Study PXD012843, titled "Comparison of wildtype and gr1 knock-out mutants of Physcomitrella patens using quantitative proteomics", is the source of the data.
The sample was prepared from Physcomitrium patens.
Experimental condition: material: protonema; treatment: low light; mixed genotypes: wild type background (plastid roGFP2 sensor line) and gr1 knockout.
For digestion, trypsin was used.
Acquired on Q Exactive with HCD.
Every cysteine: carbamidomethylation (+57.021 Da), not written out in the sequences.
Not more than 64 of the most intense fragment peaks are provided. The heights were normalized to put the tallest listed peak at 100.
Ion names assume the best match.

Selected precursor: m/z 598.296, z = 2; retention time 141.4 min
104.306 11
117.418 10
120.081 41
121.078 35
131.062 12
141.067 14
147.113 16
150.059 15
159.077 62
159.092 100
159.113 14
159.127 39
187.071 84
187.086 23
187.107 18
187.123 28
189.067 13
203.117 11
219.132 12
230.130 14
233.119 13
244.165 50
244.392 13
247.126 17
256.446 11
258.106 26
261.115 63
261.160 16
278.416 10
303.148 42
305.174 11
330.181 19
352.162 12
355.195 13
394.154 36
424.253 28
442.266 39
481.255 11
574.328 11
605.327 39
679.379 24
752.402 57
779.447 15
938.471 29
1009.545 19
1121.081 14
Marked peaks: 147.113 is y1 +K; 244.165 is y2 +P; 442.266 is y4 +PT; 605.327 is y5 +Y; 752.402 is y6 +F; 938.471 is y7 +W; 187.071 is b2 +DA; 258.106 is b3 +A; 424.253 is y4-H2O; 159.077 is a2; 120.081 is imm F; 159.092 is imm W
Sequences that fit: {"DAAWFYPTPK": 0.99}
Chemical formula: C59H78N12O15
Backbone bonds with an ion: 7 of 9
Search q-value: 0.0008
Source protein: DUF427 domain-containing protein (LOC112289697, A0A2K1JRN9)
Observed mass: 1194.577 Da
Order taken from the database: D1-A2, P7-T8